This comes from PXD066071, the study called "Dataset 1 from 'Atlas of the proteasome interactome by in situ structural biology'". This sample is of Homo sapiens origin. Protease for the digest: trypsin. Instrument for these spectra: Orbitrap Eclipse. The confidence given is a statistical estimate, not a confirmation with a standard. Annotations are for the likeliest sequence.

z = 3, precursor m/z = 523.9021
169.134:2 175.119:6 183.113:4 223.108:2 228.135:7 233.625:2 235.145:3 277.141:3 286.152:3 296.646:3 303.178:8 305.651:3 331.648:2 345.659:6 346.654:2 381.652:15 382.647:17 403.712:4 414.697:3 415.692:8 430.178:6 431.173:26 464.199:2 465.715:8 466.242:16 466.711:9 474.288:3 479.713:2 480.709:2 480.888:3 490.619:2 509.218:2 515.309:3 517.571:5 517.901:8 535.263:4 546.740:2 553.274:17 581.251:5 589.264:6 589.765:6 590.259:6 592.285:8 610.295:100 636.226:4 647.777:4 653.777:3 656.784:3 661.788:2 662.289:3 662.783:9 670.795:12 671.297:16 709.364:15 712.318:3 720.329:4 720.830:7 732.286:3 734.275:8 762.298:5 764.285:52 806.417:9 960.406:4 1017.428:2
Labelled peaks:
| m/z | ion |
|---|---|
| 175.119 | y1 |
| 228.135 | b3 |
| 233.625 | y3 2+ |
| 277.141 | y4 2+ |
| 286.152 | y2-NH3 |
| 296.646 | y5-H2O 2+ |
| 303.178 | y2 |
| 305.651 | y5 2+ |
| 403.712 | y7 2+ |
| 464.199 | y8-H2O 2+ |
| 466.242 | y3 |
| 517.901 | parent-H2O 3+ |
| 535.263 | y4-H2O |
| 546.740 | y9 2+ |
| 553.274 | y4 |
| 581.251 | y10-H2O 2+ |
| 590.259 | y10 2+ |
| 592.285 | y5-H2O |
| 610.295 | y5 |
| 662.783 | y11-H2O 2+ |
| 709.364 | y6 |
| 712.318 | y12-H2O 2+ |
| 764.285 | b7 |
| 806.417 | y7 |
| 960.406 | b9 |
| 1017.428 | b10 |
Peptide: GAVYSFDPVGSYQR, carrying an aluminium ion in place of three protons (+23.958 Da) at an undetermined site (high, 90%)
Precursor neutral mass: 1568.684 Da